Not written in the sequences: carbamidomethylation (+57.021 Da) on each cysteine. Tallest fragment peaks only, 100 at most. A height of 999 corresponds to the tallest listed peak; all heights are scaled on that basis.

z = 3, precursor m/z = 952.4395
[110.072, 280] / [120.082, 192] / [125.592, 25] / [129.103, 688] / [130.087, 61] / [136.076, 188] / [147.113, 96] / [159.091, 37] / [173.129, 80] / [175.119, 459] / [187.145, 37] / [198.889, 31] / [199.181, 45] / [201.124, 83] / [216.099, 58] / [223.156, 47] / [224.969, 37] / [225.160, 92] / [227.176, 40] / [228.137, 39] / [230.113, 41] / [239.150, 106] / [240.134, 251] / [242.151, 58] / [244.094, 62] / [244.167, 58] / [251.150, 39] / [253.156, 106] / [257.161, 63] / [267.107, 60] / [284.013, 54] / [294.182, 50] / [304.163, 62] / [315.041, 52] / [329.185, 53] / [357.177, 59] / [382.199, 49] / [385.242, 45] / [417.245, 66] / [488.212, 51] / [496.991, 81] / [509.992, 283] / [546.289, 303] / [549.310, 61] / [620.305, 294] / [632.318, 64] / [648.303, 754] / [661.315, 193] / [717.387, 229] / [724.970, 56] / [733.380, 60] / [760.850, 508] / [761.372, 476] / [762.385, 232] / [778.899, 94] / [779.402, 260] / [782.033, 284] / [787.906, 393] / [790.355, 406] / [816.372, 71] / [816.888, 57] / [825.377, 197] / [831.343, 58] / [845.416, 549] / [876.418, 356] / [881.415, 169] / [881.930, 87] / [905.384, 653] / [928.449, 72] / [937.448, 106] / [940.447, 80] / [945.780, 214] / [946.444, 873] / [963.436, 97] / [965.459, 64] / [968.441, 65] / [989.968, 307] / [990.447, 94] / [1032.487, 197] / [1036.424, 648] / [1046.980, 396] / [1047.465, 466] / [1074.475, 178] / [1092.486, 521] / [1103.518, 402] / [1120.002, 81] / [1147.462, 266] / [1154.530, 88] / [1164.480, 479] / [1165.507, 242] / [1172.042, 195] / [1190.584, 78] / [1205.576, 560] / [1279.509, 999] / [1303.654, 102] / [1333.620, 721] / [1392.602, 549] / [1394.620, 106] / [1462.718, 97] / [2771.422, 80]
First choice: (ac)-LVEEHLDSEIQKLDQMDEDELER
Estimated confidence: 90%
Chemical formula: C119H191N31O48S
Monoisotopic mass: 2854.3178 Da
Error: -7.4 ppm
Matched intensity: 40%
Backbone bonds with an ion: 17 of 22
From protein: Thioredoxin domain-containing protein 9 (TXNDC9, O14530)
Neutral mass: 2854.297 Da
Stretches of unproven order: L1-E4, D7-S8, I10-Q11
Ion assignments: y1 at 175.119, y2 at 304.163, y3 at 417.245, y4 at 546.289, y5 at 661.315, y6 at 790.355, y7 at 905.384, y8 at 1036.424, y9 at 1164.480, y10 at 1279.509, y11 at 1392.602, y12^2 at 760.850, y14^2 at 881.415, y17^2 at 1046.980, y18^2 at 1103.518, y19^2 at 1172.042, b6^2 at 382.199, b8 at 965.459, y9-NH3 at 1147.462, y13-NH3^2 at 816.372, a2 at 227.176, precursor-H2O^3 at 946.444, internal LDQ at 357.177, imm(H) at 110.072

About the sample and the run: The sample is from Homo sapiens. Protease for the digest: trypsin. Precursor fragmentation: HCD.